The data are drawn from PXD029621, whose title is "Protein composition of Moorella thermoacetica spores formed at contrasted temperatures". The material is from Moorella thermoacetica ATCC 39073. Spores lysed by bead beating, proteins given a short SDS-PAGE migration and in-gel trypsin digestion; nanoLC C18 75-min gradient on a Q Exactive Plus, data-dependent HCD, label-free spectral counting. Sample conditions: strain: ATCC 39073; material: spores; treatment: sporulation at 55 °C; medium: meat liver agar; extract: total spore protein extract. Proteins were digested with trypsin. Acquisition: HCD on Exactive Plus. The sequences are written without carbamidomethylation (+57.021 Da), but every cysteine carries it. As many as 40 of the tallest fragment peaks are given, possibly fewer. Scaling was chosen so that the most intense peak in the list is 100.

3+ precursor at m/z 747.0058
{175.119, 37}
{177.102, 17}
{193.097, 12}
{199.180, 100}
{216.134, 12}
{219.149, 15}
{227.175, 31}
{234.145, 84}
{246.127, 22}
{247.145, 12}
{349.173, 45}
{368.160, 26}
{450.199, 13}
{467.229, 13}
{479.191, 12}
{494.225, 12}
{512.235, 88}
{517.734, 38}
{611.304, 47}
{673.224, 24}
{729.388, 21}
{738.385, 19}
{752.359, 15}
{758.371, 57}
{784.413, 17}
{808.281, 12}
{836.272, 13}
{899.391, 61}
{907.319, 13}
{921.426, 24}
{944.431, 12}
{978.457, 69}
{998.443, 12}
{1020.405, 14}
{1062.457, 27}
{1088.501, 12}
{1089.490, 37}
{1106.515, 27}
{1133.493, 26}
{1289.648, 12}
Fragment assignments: 234.145 (y2), 349.173 (y3), 512.235 (y4), 611.304 (y5), 758.371 (y6), 978.457 (y8), 1106.515 (y9), 227.175 (b2), 752.359 (b7), 899.391 (b8), 450.199 (b8²⁺), 1062.457 (b9), 1133.493 (b10), 216.134 (y2-H2O), 494.225 (y4-H2O), 1088.501 (y9-H2O), 1089.490 (y9-NH3), 199.180 (a2), 219.149 (internal FV-CO), 247.145 (internal FV), 368.160 (internal GYF), 467.229 (internal GYFV)
Peptide: IIGDHTDM(ox)YAQGYFVYDSK - secure
PTMs: oxidation on M8; Theoretical neutral mass: 2237.9939 Da; Precursor neutral mass: 2237.996 Da; Order not shown by the fragments: G3-D7, G12-Y13, S18-K19